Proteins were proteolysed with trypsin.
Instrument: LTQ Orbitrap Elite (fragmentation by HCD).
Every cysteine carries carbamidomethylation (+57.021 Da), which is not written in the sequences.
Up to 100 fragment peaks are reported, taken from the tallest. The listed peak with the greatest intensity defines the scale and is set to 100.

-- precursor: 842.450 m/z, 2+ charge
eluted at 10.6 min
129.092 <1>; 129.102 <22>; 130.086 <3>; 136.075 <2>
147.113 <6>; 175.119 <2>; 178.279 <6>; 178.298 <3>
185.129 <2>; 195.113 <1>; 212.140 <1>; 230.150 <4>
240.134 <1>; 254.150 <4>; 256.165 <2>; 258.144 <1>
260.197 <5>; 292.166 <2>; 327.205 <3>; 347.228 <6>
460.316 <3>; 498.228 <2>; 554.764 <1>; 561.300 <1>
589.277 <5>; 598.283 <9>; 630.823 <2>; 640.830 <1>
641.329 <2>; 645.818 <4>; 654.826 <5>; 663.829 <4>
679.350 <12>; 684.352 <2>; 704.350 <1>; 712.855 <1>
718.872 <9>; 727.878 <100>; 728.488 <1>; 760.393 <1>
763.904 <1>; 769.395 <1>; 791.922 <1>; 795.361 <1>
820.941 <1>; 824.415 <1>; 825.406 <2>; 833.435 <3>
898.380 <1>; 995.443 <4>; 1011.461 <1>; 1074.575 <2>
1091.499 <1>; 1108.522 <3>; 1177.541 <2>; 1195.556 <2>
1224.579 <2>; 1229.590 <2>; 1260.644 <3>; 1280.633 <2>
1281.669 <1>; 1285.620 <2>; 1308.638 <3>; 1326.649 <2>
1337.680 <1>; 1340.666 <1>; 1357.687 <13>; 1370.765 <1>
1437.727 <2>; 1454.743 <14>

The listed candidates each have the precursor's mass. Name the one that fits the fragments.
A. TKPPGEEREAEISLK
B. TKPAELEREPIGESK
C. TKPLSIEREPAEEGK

Answer: A
Matching the b and y ions to the spectrum gives 18 for A, 9 for B and 9 for C.

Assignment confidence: 99%
Explained peaks:
147.113 → y1 +K
260.197 → y2 +L
347.228 → y3 +S
460.316 → y4 +I
1074.575 → y9
1260.644 → y11 +GE
630.823 → y11^2
1357.687 → y12 +P
679.350 → y12^2
1454.743 → y13 +P
727.878 → y13^2
791.922 → y14^2 +K
230.150 → b2 +TK
327.205 → b3 +P
1224.579 → b11
1337.680 → b12 +I
712.855 → b13^2 +S
769.395 → b14^2 +L
129.102 → y1-H2O
130.086 → y1-NH3
1340.666 → y12-NH3
1437.727 → y13-NH3
718.872 → y13-H2O^2
212.140 → b2-H2O
704.350 → b13-NH3^2
760.393 → b14-H2O^2
833.435 → precursor-H2O^2
195.113 → PP internal